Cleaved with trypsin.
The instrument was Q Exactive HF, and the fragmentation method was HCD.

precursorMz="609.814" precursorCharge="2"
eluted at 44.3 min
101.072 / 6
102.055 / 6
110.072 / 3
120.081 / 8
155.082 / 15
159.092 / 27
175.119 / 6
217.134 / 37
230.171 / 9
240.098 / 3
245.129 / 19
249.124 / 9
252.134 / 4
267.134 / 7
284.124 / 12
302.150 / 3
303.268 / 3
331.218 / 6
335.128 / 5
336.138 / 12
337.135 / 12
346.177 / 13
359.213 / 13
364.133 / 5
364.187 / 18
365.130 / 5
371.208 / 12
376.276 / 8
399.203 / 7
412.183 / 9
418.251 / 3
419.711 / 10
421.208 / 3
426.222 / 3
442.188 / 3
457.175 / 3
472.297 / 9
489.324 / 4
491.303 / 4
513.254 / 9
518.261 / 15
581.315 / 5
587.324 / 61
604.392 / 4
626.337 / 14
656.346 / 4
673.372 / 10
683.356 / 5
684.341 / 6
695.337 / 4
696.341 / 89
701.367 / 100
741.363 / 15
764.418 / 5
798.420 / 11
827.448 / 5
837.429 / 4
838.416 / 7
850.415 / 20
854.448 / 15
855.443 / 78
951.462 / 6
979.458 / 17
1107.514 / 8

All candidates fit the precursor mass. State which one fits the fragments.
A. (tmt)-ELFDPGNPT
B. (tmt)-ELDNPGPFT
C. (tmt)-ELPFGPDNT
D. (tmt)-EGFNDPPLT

Answer: B ((tmt)-ELDNPGPFT).

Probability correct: 0.99
Identified fragments: 267.13 = y2 | 364.19 = y3 | 421.21 = y4 | 518.26 = y5 | 359.21 = b1 | 472.30 = b2 | 587.32 = b3 | 701.37 = b4 | 798.42 = b5 | 855.44 = b6 | 102.06 = y1-H2O | 249.12 = y2-H2O | 346.18 = y3-H2O | 683.36 = b4-H2O | 684.34 = b4-NH3 | 837.43 = b6-H2O | 838.42 = b6-NH3 | 331.22 = a1 | 673.37 = a4 | 827.45 = a6 | 155.08 = internal-PG | 217.13 = internal-PF-CO | 245.13 = internal-PF | 252.13 = internal-PGP | 302.15 = internal-GPF | 399.20 = internal-PGPF | 120.08 = imm F | 230.17 = whole tag